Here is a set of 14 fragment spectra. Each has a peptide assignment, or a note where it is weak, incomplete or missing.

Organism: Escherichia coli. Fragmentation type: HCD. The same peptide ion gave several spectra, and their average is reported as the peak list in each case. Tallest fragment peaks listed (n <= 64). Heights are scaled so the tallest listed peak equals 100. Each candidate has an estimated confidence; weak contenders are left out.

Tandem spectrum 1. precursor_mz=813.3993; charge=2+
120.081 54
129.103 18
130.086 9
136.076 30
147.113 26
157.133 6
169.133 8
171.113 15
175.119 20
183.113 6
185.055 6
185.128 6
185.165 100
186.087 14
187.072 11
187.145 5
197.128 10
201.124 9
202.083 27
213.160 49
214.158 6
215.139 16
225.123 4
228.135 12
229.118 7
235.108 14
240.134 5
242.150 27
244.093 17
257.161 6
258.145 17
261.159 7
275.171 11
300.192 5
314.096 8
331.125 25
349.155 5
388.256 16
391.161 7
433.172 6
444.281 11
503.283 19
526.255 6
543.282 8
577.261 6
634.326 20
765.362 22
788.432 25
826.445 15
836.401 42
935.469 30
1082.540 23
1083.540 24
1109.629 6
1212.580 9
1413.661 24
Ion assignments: 147.113 -> y1, 275.171 -> y2, 388.256 -> y3, 503.283 -> y4, 634.326 -> y5, 765.362 -> y6, 836.401 -> y7, 935.469 -> y8, 213.160 -> b2, 300.192 -> b3, 543.282 -> b5, 129.103 -> y1-H2O, 130.086 -> y1-NH3, 257.161 -> y2-H2O, 258.145 -> y2-NH3, 526.255 -> b5-NH3, 185.165 -> a2, 171.113 -> int. VA, 201.124 -> int. DL-CO, 202.083 -> int. SN, 214.158 -> int. LQ-CO, 229.118 -> int. DL, 242.150 -> int. LQ, 244.093 -> int. NE, 331.125 -> int. SNE, 120.081 -> immonium F
Sequence: LVSNEF[Deamidated]VAMMDLQK
Estimated confidence: high, 99%
Formula: C71H116N16O23S2; Calculated monoisotopic mass: 1624.7841 Da

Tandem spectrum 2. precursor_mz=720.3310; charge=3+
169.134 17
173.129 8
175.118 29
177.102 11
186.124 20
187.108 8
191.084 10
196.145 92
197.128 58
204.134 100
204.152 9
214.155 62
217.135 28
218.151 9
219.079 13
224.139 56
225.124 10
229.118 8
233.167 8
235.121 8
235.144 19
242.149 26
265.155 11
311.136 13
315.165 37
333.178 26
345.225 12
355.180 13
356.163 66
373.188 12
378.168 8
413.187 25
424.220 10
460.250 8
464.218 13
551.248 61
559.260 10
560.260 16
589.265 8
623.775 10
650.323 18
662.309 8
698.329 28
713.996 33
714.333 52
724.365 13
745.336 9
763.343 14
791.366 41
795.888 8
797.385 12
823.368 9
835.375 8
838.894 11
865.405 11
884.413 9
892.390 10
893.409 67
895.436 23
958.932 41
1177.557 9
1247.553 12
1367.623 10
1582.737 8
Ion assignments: 204.134 -> y2, 333.178 -> y3, 464.218 -> y4, 551.248 -> y5, 650.323 -> y6, 797.385 -> y7, 698.329 -> y12++, 791.366 -> y14++, 242.149 -> b2, 373.188 -> b3, 186.124 -> y2-H2O, 187.108 -> y2-NH3, 315.165 -> y3-H2O, 224.139 -> b2-H2O, 225.124 -> b2-NH3, 355.180 -> b3-H2O, 356.163 -> b3-NH3, 413.187 -> b4-NH3, 560.260 -> b5-H2O, 1247.553 -> b11-H2O, 214.155 -> a2, 714.333 -> parent-H2O+++, 191.084 -> int. SM-CO, 219.079 -> int. SM
Sequence: QLMGF[Deamidated]GETRDEPFVSMEGK
Estimated confidence: high, 99%
Formula: C93H143N23O32S2; Calculated monoisotopic mass: 2157.9711 Da

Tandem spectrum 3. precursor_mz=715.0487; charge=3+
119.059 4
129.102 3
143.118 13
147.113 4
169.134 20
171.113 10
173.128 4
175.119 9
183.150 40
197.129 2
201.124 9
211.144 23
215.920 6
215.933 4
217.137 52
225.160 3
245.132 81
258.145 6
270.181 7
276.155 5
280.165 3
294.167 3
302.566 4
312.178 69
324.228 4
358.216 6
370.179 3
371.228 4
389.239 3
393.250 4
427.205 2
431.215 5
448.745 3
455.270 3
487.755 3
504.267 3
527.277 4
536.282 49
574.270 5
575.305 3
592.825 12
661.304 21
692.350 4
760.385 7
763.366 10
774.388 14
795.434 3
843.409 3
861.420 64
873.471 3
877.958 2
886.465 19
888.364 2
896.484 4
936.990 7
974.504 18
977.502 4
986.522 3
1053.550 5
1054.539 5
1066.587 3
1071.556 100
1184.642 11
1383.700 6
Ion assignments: 147.113 -> y1, 276.155 -> y2, 389.239 -> y3, 504.267 -> y4, 575.305 -> y5, 763.366 -> y7, 977.502 -> y9, 171.113 -> b2, 270.181 -> b3, 371.228 -> b4, 877.958 -> b17++, 129.102 -> y1-H2O, 258.145 -> y2-H2O, 143.118 -> a2
Sequence: GLVTPVLR[Deamidated]DVDTLGMADIEK
Estimated confidence: fairly high, 90%
Formula: C93H159N23O32S; Calculated monoisotopic mass: 2142.1242 Da

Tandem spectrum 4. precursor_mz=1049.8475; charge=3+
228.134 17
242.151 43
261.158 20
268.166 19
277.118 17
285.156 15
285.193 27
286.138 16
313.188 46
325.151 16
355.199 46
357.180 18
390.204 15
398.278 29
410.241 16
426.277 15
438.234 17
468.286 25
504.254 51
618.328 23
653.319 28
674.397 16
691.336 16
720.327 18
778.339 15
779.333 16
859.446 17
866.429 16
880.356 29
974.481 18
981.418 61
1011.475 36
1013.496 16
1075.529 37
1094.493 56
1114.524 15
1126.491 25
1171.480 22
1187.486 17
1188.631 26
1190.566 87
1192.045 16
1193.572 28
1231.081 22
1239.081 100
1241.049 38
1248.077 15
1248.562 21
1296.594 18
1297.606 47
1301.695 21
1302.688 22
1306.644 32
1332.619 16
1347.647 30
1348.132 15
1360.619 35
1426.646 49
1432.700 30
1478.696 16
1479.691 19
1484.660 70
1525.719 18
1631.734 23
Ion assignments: 618.328 -> y6, 1011.475 -> y9, 1126.491 -> y10, 1426.646 -> y14, 1525.719 -> y15, 1248.077 -> y23++, 1297.606 -> y24++, 285.156 -> b3, 1013.496 -> y19-NH3++, 1239.081 -> y23-H2O++, 325.151 -> b4-NH3, 438.234 -> b5-NH3, 357.180 -> int. GLEG, 1248.562 -> y23++ M+1
Sequence: QGVGLVVDPMSLQYLVGGSVDYTEGLEGSR and a sodium ion in place of a proton (+21.982 Da), position not fixed by the fragments
Estimated confidence: fairly high, 90%

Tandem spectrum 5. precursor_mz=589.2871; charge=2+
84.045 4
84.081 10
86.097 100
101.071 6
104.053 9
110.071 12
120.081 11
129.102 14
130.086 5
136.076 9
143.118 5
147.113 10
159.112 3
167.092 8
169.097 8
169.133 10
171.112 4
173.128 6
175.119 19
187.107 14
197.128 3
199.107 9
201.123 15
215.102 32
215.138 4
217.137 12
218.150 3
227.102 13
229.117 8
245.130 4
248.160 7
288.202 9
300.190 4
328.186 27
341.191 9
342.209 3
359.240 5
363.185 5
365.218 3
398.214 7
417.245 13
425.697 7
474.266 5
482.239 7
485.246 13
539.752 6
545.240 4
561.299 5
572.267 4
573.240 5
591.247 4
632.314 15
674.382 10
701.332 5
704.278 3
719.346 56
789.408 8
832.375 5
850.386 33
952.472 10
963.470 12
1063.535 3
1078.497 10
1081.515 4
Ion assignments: 147.113 -> y1, 341.191 -> y2, 398.214 -> y3, 485.246 -> y4, 632.314 -> y5, 719.346 -> y6, 850.386 -> y7, 425.697 -> y7++, 963.470 -> y8, 482.239 -> y8++, 1078.497 -> y9, 539.752 -> y9++, 215.102 -> b2, 328.186 -> b3, 129.102 -> y1-H2O, 130.086 -> y1-NH3, 701.332 -> y6-H2O, 832.375 -> y7-H2O, 187.107 -> a2, 300.190 -> a3, 201.123 -> int. DL-CO, 217.137 -> int. LM-CO, 229.117 -> int. DL, 245.130 -> int. LM, 84.081 -> immonium K-NH3, 86.097 -> immonium L/I, 104.053 -> immonium M, 110.071 -> immonium H, 120.081 -> immonium F
Sequence: VDLMSFSGH[Carbamidomethyl]K
Estimated confidence: high, 99%
Formula: C51H80N14O16S; Calculated monoisotopic mass: 1176.5597 Da

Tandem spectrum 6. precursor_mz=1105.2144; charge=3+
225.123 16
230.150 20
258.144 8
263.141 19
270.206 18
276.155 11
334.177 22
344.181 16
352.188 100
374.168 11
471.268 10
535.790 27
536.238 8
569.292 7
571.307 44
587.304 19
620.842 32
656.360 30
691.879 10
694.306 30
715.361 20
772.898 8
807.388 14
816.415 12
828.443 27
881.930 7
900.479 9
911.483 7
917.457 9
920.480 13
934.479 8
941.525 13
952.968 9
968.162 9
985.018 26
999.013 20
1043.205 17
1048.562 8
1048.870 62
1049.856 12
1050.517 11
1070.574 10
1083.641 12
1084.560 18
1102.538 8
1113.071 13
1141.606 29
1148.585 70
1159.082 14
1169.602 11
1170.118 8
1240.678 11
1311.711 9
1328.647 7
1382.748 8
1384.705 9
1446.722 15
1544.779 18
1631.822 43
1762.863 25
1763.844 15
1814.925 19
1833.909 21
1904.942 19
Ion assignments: 276.155 -> y2, 536.238 -> y4, 694.306 -> y6, 807.388 -> y7, 920.480 -> y8, 1148.585 -> y10, 258.144 -> y2-H2O, 1544.779 -> y14-CH4SO, 1631.822 -> y15-CH4SO
Sequence: MSITKDQIIEAVAAM[Oxidation]SVM[Oxidation]DVVELISAMEEK
Estimated confidence: low, 60%

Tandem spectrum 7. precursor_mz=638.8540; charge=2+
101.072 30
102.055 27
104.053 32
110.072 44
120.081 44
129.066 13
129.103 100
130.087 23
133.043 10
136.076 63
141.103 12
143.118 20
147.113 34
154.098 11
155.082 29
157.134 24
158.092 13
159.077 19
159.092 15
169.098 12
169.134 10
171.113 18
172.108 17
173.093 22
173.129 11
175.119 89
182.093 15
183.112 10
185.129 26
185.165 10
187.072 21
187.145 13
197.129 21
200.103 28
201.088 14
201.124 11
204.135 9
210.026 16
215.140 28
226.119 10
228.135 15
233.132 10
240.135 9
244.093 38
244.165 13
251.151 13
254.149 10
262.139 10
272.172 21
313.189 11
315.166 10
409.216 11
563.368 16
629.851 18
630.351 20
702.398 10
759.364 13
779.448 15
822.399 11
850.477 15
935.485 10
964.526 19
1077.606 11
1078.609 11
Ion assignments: 175.119 -> y1, 563.368 -> y4, 779.448 -> y6, 850.477 -> y7, 964.526 -> y8, 1077.606 -> y9, 200.103 -> b2, 313.189 -> b3, 158.092 -> y1-NH3, 182.093 -> b2-H2O, 409.216 -> b4-H2O, 101.072 -> a1, 172.108 -> a2, 629.851 -> parent-H2O++, 630.351 -> parent-NH3++, 120.081 -> immonium F, 1078.609 -> y9 M+1
Sequence: QALNATDFLKR
Estimated confidence: high, 99%
Formula: C56H93N17O17; Calculated monoisotopic mass: 1275.6935 Da

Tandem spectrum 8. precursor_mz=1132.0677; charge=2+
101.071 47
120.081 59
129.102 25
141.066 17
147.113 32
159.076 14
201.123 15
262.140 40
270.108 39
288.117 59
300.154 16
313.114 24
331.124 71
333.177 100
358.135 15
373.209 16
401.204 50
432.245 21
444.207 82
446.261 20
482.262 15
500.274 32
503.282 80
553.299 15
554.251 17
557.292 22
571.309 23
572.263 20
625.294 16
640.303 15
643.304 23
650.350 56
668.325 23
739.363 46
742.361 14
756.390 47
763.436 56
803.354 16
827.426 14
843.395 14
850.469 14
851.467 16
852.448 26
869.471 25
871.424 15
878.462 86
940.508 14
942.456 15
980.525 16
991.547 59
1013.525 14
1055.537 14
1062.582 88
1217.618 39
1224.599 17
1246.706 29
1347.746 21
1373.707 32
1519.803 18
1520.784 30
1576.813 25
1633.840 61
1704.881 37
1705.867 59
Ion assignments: 147.113 -> y1, 262.140 -> y2, 333.177 -> y3, 432.245 -> y4, 763.436 -> y7, 850.469 -> y8, 1013.525 -> y9, 1217.618 -> y11, 1373.707 -> y13, 1520.784 -> y14, 331.124 -> b3, 444.207 -> b4, 557.292 -> b5, 129.102 -> y1-H2O, 313.114 -> b3-H2O, 300.154 -> int. IGQ[Deamidated], 101.071 -> immonium Q, 120.081 -> immonium F
Sequence: DSQLIGQ[Deamidated]FGVGFYSAFIVADK
Estimated confidence: high, 99%
Formula: C106H155N23O32; Calculated monoisotopic mass: 2262.1209 Da

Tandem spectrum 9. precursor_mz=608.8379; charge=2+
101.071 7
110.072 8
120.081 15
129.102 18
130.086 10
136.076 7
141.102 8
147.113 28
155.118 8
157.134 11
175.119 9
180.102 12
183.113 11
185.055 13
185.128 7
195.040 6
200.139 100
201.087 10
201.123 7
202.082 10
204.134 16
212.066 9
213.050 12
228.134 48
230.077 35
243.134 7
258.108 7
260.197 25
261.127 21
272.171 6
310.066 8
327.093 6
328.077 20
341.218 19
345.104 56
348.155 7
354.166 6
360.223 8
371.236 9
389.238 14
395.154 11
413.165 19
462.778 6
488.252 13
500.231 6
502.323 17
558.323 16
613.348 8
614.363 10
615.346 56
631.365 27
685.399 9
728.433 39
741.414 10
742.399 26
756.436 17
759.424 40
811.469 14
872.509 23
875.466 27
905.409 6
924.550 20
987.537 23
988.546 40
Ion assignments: 175.119 -> y1, 272.171 -> y2, 614.363 -> y6, 685.399 -> y7, 756.436 -> y8, 201.087 -> b2, 348.155 -> b3, 120.081 -> immonium F
Sequence: AEFIAAGLTAPR
Estimated confidence: fairly high, 90%
Formula: C55H89N15O16; Calculated monoisotopic mass: 1215.6612 Da

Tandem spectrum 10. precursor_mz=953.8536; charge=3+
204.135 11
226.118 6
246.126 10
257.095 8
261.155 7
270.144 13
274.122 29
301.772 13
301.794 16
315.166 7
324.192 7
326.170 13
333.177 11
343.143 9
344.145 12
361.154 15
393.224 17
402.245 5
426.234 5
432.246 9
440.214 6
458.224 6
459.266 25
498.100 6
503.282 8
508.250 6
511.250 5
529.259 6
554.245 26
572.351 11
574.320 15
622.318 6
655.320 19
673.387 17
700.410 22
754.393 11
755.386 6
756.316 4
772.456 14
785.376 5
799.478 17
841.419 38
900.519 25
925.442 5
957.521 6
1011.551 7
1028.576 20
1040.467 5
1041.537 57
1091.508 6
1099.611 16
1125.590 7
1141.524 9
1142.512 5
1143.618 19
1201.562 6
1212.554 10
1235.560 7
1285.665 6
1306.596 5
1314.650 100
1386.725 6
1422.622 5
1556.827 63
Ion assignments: 204.135 -> y2, 333.177 -> y3, 432.246 -> y4, 503.282 -> y5, 574.320 -> y6, 673.387 -> y7, 772.456 -> y8, 900.519 -> y9, 1028.576 -> y10, 1099.611 -> y11, 1285.665 -> y13, 1386.725 -> y14, 1556.827 -> y16, 1143.618 -> b22++, 315.166 -> y3-H2O, 1011.551 -> y10-NH3, 326.170 -> int. S[Crotonyl]GL, 440.214 -> int. S[Crotonyl]GLN
Sequence: LADS[Crotonyl]GLNIIAAK[Crotonyl]GLTDAAQQVVAAVEGK
Estimated confidence: fairly high, 90%
Formula: C126H211N33O42; Calculated monoisotopic mass: 2858.5389 Da

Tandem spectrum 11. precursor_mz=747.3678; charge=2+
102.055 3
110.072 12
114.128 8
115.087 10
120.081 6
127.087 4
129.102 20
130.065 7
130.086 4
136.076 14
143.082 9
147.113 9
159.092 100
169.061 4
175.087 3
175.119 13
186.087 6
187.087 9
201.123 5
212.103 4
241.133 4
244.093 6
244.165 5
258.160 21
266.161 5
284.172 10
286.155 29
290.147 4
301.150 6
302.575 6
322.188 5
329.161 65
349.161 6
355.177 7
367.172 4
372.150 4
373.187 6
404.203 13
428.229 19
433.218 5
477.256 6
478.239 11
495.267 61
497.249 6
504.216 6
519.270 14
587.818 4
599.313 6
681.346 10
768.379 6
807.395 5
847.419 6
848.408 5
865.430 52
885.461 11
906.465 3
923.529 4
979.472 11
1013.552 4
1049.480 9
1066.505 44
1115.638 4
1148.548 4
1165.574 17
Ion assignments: 147.113 -> y1, 284.172 -> y2, 495.267 -> y4, 681.346 -> y5, 768.379 -> y6, 865.430 -> y7, 433.218 -> y7++, 979.472 -> y8, 1066.505 -> y9, 1165.574 -> y10, 143.082 -> b1, 329.161 -> b2, 428.229 -> b3, 129.102 -> y1-H2O, 130.086 -> y1-NH3, 266.161 -> y2-H2O, 477.256 -> y4-H2O, 478.239 -> y4-NH3, 847.419 -> y7-H2O, 848.408 -> y7-NH3, 1049.480 -> y9-NH3, 1148.548 -> y10-NH3, 497.249 -> b4-H2O, 115.087 -> a1, 212.103 -> int. NP, 258.160 -> int. WV-CO, 286.155 -> int. WV, 301.150 -> int. VSN, 349.161 -> int. PNH, 355.177 -> int. WVS-H2O, 373.187 -> int. WVS, 110.072 -> immonium H, 159.092 -> immonium W
Sequence: [Carbamyl]-VWVSNPSWPNHK
Estimated confidence: high, 99%
Formula: C69H96N20O18; Calculated monoisotopic mass: 1492.7211 Da

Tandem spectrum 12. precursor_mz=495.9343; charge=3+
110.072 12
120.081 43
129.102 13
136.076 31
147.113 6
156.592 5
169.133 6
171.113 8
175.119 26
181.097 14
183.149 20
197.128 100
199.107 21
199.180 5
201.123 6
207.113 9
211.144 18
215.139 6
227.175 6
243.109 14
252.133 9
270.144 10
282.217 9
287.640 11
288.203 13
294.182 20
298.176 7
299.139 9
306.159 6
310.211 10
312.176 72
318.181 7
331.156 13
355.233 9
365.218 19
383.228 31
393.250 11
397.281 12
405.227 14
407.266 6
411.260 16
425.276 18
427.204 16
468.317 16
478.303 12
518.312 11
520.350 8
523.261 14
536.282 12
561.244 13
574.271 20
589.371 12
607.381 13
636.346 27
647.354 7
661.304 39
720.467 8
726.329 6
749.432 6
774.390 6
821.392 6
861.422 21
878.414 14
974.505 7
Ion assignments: 175.119 -> y1, 312.176 -> y2, 156.592 -> y2++, 427.204 -> y3, 574.271 -> y4, 287.640 -> y4++, 661.304 -> y5, 331.156 -> y5++, 774.390 -> y6, 861.422 -> y7, 974.505 -> y8, 536.282 -> y9++, 171.113 -> b1, 298.176 -> int. PIS, 411.260 -> int. LPIS, 110.072 -> immonium H, 120.081 -> immonium F
Sequence: [Carbamidomethyl]-LMLPISLSFDHR
Estimated confidence: medium, 65%
Alternatives: LM[Carbamidomethyl]LPISLSFDHR (very low, 35%)
The site of the modification is ambiguous.

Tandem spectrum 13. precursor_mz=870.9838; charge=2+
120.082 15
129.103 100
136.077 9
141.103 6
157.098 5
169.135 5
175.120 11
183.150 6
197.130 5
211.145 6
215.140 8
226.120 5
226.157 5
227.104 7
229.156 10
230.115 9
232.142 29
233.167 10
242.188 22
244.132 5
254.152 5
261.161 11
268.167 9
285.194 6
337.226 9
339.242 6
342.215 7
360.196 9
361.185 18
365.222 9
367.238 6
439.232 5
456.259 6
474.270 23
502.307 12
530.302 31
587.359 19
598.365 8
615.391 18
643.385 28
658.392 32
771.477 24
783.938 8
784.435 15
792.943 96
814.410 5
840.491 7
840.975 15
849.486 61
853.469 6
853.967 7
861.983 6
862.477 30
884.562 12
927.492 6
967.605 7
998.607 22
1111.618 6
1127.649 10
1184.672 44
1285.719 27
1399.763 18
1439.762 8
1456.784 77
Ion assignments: 175.120 -> y1, 232.142 -> y2, 361.185 -> y3, 474.270 -> y4, 587.359 -> y5, 658.392 -> y6, 771.477 -> y7, 884.562 -> y8, 998.607 -> y9, 1127.649 -> y10, 1184.672 -> y11, 1285.719 -> y12, 1399.763 -> y13, 1456.784 -> y14, 792.943 -> y15++, 157.098 -> b1, 285.194 -> b2, 342.215 -> b3, 456.259 -> b4, 783.938 -> b15++, 1439.762 -> y14-NH3, 784.435 -> y15-NH3++, 268.167 -> b2-NH3, 439.232 -> b4-NH3, 129.103 -> a1, 861.983 -> parent-H2O++, 862.477 -> parent-NH3++
Sequence: [Carbamyl]-LKGNTGENLLALLEGR
Estimated confidence: high, 98%
Formula: C74H129N23O25; Calculated monoisotopic mass: 1739.9530 Da

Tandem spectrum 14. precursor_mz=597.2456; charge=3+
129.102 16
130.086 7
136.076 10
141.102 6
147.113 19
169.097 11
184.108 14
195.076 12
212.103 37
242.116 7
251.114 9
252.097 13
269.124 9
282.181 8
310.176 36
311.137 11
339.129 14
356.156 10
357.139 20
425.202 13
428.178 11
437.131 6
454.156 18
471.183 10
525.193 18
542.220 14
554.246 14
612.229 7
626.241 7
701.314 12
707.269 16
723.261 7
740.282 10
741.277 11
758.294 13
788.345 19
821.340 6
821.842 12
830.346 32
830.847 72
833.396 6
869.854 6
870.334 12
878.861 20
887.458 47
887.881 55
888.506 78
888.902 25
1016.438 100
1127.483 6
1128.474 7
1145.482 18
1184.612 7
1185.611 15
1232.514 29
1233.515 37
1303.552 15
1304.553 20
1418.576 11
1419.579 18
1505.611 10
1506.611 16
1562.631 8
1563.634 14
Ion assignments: 147.113 -> y1, 310.176 -> y2, 425.202 -> y3, 554.246 -> y4, 701.314 -> y5, 788.345 -> y6, 212.103 -> b2, 269.124 -> b3, 356.156 -> b4, 471.183 -> b5, 542.220 -> b6, 758.294 -> b8, 129.102 -> y1-H2O, 130.086 -> y1-NH3, 195.076 -> b2-NH3, 251.114 -> b3-H2O, 252.097 -> b3-NH3, 339.129 -> b4-NH3, 454.156 -> b5-NH3, 525.193 -> b6-NH3, 612.229 -> b7-NH3, 740.282 -> b8-H2O, 184.108 -> a2, 242.116 -> int. PGS, 357.139 -> int. PGSD, 428.178 -> int. PGSDA, 723.261 -> int. PM[Oxidation]SFED, 136.076 -> immonium Y
Sequence: NPGSDASEPM[Oxidation]SFEDYK
Estimated confidence: high, 99%
Formula: C75H108N18O31S; Calculated monoisotopic mass: 1788.7149 Da